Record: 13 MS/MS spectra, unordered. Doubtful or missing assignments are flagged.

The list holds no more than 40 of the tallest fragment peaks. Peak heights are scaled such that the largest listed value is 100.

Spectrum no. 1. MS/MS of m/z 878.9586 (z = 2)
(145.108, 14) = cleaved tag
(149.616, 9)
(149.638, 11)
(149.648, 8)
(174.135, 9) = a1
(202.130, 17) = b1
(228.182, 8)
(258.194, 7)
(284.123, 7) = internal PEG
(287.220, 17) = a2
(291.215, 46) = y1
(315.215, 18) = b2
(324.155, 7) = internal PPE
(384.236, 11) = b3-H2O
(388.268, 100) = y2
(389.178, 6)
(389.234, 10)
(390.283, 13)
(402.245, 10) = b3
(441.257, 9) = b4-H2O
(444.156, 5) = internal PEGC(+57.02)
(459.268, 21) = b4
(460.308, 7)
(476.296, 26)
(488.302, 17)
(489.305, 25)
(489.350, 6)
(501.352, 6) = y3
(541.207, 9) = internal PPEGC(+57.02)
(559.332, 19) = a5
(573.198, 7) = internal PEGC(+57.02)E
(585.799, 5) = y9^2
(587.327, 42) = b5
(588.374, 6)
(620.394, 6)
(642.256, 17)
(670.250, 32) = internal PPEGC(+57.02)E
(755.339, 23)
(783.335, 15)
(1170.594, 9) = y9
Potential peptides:
#1 (+144.10)-GLSGQPPEGC(+57.02)EIPK(+144.10)	99%
Modified residues: an iTRAQ 4-plex tag on the N-terminus, carbamidomethylation on C10 and an iTRAQ 4-plex tag on K14 | Mass error: -2.4 ppm | Matched intensity: 65% | Cleavages seen: 8 of 13 | Source protein: A-kinase anchor protein 3 (Akap3, O88987) | Residues: 754-767

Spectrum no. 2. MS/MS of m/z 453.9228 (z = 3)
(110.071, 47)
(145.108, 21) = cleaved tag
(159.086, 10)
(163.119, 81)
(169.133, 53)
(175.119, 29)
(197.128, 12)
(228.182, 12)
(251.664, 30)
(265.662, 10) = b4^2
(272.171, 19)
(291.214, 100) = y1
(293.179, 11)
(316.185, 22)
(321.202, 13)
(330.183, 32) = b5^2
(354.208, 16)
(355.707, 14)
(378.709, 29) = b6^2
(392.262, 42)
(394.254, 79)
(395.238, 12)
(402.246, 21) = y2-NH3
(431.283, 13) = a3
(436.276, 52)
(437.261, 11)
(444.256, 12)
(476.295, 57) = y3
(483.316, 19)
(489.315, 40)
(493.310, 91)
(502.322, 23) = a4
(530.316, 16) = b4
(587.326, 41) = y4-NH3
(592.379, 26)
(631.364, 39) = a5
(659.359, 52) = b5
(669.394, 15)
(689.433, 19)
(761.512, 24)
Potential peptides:
#1 (+144.10)-RGTAEPQGQK(+144.10)	99%
Modified residues: an iTRAQ 4-plex tag on the N-terminus and an iTRAQ 4-plex tag on K10 | Mass error: -3.3 ppm | Matched intensity: 36% | Cleavages seen: 5 of 9 | Source protein: Phosphatidylserine lipase ABHD16A (Abhd16a, Q9Z1Q2) | Residues: 271-280

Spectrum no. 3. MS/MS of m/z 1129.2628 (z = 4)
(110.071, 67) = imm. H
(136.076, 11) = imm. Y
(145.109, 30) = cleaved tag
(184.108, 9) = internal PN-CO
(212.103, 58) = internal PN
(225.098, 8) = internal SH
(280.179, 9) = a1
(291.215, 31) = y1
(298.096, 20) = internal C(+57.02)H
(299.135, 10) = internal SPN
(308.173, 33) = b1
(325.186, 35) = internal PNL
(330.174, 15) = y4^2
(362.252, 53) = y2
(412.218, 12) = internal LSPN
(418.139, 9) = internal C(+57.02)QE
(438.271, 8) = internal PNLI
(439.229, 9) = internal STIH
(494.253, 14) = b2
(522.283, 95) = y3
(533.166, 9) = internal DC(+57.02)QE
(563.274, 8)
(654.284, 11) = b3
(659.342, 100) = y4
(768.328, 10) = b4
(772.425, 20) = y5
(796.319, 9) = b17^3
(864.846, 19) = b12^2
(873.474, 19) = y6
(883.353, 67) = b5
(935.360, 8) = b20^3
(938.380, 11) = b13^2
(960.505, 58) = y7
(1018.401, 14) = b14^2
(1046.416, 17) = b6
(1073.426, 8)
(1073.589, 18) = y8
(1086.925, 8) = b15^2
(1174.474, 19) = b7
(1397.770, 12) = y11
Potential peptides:
#1 (+144.10)-YWC(+57.02)NDYQSHSENFC(+57.02)HVDC(+57.02)QELLSPNLISTIHC(+57.02)AK(+144.10)	99%
Modified residues: an iTRAQ 4-plex tag on the N-terminus, carbamidomethylation on C3, carbamidomethylation on C14, carbamidomethylation on C18, carbamidomethylation on C32 and an iTRAQ 4-plex tag on K34 | Mass error: -0.2 ppm | Matched intensity: 98% | Cleavages seen: 22 of 33 | Source protein: Lysozyme-like protein 6 (Lyzl6, Q9DA11) | Residues: 81-114

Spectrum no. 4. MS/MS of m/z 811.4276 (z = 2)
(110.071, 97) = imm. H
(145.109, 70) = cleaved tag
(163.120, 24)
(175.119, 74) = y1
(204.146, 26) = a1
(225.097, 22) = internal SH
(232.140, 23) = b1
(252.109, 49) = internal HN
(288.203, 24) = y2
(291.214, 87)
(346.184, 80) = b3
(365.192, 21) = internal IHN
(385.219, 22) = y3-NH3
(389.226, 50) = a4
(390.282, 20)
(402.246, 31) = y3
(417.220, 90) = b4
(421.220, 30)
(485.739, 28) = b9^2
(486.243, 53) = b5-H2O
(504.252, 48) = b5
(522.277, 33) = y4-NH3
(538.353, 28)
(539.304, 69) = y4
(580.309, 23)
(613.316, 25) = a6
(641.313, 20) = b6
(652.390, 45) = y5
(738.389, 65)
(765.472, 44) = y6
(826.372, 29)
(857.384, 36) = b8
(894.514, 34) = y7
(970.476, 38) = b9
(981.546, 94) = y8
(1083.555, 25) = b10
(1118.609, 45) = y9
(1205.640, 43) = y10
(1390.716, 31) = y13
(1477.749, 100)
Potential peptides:
#1 (+144.10)-SGGASHSELIHNLR	99%
Modified residues: an iTRAQ 4-plex tag on the N-terminus | Mass error: -2.9 ppm | Matched intensity: 77% | Cleavages seen: 12 of 13 | Source protein: Protein-L-isoaspartate(D-aspartate) O-methyltransferase (Pcmt1, P23506) | Residues: 5-18

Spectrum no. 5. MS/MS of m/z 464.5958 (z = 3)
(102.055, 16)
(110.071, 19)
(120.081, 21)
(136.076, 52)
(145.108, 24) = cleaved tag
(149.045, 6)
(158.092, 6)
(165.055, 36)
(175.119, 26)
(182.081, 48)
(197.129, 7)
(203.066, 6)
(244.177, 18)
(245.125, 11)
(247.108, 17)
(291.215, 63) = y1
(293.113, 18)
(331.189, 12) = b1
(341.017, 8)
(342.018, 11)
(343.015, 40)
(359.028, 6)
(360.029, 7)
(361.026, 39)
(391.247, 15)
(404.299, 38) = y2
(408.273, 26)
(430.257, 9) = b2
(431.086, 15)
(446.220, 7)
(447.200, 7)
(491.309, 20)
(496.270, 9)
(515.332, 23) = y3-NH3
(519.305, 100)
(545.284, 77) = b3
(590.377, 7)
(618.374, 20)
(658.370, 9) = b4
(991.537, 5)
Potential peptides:
#1 (+144.10)-WVDISDQLK(+144.10)	99%
Modified residues: an iTRAQ 4-plex tag on the N-terminus and an iTRAQ 4-plex tag on K9 | Mass error: -3.2 ppm | Matched intensity: 28% | Cleavages seen: 6 of 8 | Source protein: ADP-ribose pyrophosphatase, mitochondrial (Nudt9, Q8BVU5) | Residues: 311-319

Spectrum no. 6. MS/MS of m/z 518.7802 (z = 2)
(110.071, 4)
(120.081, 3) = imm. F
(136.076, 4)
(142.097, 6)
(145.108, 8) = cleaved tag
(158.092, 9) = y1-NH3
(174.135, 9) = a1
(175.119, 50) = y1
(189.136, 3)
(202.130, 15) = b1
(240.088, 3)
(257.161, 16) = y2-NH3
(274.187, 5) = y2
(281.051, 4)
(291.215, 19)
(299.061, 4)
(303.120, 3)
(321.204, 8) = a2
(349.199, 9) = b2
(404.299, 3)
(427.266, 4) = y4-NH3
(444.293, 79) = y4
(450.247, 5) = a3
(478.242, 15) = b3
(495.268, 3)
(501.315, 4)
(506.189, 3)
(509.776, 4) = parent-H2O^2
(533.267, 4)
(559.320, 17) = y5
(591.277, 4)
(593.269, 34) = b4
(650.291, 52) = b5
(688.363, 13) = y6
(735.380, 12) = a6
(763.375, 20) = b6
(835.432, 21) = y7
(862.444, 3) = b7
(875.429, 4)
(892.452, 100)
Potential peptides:
#1 (+144.10)-GFEDGIVR	99%
Modified residues: an iTRAQ 4-plex tag on the N-terminus | Mass error: -1.2 ppm | Matched intensity: 70% | Cleavages seen: 7 of 7 | Source protein: NFU1 iron-sulfur cluster scaffold homolog, mitochondrial (Nfu1, Q9QZ23) | Residues: 196-203

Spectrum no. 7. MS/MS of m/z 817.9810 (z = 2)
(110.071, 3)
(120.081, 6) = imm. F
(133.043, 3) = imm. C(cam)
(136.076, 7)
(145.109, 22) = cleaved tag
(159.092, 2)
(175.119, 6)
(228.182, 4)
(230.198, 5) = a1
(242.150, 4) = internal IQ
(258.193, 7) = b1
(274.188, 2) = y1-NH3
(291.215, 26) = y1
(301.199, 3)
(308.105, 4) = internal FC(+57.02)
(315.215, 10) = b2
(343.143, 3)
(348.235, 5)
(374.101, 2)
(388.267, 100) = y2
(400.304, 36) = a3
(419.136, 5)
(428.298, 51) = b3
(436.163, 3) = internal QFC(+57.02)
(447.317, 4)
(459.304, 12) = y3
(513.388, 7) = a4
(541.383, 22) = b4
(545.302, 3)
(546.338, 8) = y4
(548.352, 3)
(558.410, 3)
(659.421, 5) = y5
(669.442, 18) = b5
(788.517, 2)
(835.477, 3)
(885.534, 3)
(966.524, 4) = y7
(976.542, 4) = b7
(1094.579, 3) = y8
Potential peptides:
#1 (+144.10)-IGLIQFC(+57.02)LSAPK(+144.10)	99%
Modified residues: an iTRAQ 4-plex tag on the N-terminus, carbamidomethylation on C7 and an iTRAQ 4-plex tag on K12 | Mass error: +0.3 ppm | Matched intensity: 86% | Cleavages seen: 10 of 11 | Source protein: T-complex protein 1 subunit delta (Cct4, P80315) | Residues: 246-257

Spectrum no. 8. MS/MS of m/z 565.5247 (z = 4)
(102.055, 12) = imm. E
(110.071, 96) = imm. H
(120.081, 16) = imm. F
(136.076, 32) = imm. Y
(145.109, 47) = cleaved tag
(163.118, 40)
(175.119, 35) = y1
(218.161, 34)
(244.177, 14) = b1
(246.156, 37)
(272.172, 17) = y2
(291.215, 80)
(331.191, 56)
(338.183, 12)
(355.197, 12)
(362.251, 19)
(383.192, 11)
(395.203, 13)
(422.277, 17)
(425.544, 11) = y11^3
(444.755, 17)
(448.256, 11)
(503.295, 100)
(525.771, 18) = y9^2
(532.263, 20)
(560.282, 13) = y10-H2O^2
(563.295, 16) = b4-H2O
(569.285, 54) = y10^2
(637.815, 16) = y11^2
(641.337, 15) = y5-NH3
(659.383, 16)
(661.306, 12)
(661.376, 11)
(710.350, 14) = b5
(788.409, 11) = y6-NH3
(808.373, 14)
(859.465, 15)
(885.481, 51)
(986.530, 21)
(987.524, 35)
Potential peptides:
#1 (+144.10)-VYSSESSTHSGTSFTERPR	90%
Modified residues: an iTRAQ 4-plex tag on the N-terminus | Mass error: +0.5 ppm | Matched intensity: 40% | Cleavages seen: 7 of 18 | Source protein: RIKEN cDNA 2810408A11 gene (2810408A11Rik, Q6NSU2) | Residues: 113-131

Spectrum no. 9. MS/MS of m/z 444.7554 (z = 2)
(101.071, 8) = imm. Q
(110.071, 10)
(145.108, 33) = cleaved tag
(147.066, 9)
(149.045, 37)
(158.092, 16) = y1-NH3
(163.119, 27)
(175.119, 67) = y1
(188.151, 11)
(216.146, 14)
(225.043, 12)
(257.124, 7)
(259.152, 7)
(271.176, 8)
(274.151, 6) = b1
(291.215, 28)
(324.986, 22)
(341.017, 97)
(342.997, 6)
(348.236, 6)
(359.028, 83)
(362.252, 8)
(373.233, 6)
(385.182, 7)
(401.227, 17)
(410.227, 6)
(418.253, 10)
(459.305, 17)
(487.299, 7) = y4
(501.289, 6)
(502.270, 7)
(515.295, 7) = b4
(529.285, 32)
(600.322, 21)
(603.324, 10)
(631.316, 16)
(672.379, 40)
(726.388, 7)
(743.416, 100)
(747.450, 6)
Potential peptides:
#1 (+144.10)-EAGIQAR	35%
#2 (+144.10)-EQIGAAR	35%

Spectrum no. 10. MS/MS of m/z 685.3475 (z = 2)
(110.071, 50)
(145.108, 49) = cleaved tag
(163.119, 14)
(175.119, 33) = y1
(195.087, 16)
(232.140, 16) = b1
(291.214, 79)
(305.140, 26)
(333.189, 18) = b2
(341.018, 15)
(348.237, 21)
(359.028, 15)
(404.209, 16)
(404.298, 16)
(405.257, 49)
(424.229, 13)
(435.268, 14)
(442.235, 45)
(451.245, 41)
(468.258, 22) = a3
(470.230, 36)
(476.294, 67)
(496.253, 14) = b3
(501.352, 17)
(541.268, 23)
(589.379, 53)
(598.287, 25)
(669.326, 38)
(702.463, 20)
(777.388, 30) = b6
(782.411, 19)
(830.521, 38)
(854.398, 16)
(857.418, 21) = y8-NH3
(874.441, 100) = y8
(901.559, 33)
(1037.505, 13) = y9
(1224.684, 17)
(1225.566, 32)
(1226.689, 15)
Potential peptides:
#1 (+144.10)-STYPPSGPTYR	99%
Modified residues: an iTRAQ 4-plex tag on the N-terminus | Mass error: +0.6 ppm | Matched intensity: 26% | Cleavages seen: 5 of 10 | Source protein: Acid ceramidase (Asah1, Q9WV54) | Residues: 33-43

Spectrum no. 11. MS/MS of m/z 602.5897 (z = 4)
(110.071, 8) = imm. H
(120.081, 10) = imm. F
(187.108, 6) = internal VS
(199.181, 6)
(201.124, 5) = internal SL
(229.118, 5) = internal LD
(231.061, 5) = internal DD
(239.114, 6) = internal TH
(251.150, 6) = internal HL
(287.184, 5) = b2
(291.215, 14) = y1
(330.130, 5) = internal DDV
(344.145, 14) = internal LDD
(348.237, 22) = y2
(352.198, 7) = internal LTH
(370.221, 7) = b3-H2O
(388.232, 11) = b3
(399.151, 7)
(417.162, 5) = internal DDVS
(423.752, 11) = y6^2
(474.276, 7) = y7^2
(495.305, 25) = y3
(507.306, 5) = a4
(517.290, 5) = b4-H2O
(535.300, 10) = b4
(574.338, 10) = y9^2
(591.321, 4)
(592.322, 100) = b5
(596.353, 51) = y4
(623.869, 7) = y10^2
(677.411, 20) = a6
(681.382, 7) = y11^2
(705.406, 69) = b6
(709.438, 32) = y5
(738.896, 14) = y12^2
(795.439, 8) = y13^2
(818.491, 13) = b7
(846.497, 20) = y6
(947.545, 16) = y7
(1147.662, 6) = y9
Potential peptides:
#1 (+144.10)-AATFGLILDDVSLTHLTFGK(+144.10)	99%
Modified residues: an iTRAQ 4-plex tag on the N-terminus and an iTRAQ 4-plex tag on K20 | Mass error: -4.4 ppm | Matched intensity: 97% | Cleavages seen: 17 of 19

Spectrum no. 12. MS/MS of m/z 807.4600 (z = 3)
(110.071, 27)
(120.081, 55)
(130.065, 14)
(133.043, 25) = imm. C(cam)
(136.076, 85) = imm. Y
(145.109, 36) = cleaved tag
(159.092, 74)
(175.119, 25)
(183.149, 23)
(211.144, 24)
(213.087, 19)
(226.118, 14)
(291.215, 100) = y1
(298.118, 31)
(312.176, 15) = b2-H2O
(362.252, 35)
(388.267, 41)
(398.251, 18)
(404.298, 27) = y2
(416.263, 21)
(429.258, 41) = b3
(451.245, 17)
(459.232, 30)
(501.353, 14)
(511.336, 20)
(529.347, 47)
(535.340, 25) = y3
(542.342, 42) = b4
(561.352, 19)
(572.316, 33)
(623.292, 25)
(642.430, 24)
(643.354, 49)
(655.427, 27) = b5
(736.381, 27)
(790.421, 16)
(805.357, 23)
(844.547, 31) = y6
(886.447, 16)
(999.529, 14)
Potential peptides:
#1 (+144.10)-ANVILC(+57.02)SQQYLAAPLVMLK(+144.10)	90%
Modified residues: an iTRAQ 4-plex tag on the N-terminus, carbamidomethylation on C6 and an iTRAQ 4-plex tag on K19 | Mass error: +0.3 ppm | Matched intensity: 36% | Cleavages seen: 7 of 18 | Source protein: Polyunsaturated fatty acid lipoxygenase ALOX15 (Alox15, P39654) | Residues: 287-305

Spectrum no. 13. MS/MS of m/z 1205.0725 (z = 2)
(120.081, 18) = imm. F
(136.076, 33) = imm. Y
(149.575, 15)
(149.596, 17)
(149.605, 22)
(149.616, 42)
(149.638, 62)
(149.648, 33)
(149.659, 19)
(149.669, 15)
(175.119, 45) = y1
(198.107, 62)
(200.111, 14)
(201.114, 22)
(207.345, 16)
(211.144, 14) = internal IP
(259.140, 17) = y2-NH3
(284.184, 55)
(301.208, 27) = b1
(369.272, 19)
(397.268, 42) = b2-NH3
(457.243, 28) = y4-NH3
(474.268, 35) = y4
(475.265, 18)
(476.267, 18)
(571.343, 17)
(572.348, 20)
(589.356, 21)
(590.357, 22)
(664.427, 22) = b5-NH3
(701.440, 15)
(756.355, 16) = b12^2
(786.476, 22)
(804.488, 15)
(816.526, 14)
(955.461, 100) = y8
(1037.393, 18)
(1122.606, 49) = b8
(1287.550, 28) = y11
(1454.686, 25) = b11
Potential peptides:
#1 (+144.10)-RIPLGYYDC(+57.02)GDGFYNPTTR	90%
Modified residues: an iTRAQ 4-plex tag on the N-terminus and carbamidomethylation on C9 | Mass error: -1.5 ppm | Matched intensity: 45% | Cleavages seen: 6 of 18 | Source protein: MORN repeat-containing protein 5 (Morn5, Q9DAI9) | Residues: 115-133

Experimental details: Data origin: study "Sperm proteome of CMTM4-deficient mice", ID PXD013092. Sample from Mus musculus. Sample details: material: sperm; itraq mix: Cmtm4 knockout and wild type. Protease: trypsin. Instrument used: Q Exactive.